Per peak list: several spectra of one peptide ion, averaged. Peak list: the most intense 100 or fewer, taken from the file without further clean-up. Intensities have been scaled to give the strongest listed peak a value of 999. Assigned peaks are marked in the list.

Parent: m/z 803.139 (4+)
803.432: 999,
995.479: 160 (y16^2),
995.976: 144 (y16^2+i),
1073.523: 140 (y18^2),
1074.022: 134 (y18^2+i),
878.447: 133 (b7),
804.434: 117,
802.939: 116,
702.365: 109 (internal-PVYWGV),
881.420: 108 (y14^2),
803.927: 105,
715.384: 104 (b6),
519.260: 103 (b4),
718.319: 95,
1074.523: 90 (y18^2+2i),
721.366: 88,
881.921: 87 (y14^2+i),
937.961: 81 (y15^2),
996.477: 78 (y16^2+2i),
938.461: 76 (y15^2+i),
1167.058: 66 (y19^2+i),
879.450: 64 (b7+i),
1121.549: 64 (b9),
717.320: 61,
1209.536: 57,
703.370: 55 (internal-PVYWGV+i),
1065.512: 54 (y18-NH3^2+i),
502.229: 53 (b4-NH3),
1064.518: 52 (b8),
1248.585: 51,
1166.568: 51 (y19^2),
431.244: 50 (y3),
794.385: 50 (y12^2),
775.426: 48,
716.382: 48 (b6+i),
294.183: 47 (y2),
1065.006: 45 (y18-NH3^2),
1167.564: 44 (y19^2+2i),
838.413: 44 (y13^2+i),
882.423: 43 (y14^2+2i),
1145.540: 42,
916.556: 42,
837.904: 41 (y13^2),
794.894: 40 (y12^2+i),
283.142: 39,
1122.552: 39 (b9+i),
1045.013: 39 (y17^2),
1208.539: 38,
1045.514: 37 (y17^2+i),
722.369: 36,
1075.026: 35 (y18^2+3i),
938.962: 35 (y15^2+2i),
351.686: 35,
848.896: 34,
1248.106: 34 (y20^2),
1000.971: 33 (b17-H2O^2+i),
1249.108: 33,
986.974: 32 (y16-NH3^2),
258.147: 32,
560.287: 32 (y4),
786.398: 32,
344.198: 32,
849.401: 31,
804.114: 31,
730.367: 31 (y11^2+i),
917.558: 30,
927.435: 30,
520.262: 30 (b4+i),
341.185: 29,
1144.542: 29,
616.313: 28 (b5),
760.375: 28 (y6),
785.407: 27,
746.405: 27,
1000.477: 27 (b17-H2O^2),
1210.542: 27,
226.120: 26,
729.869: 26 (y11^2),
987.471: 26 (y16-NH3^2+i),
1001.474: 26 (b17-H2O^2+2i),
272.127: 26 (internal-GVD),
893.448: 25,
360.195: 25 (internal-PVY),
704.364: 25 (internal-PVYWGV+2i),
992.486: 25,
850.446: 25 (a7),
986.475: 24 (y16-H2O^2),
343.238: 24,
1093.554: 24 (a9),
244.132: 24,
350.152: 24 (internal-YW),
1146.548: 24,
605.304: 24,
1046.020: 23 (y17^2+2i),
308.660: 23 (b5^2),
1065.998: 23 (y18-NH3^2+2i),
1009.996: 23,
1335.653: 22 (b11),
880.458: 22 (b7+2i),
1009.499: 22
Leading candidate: KFENPVYWGVDLSSEHERYLAEEHFK
Reliability: 99%
Chemical formula: C148H209N37O44

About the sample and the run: Sample organism: Escherichia coli. Fragmentation mode: HCD.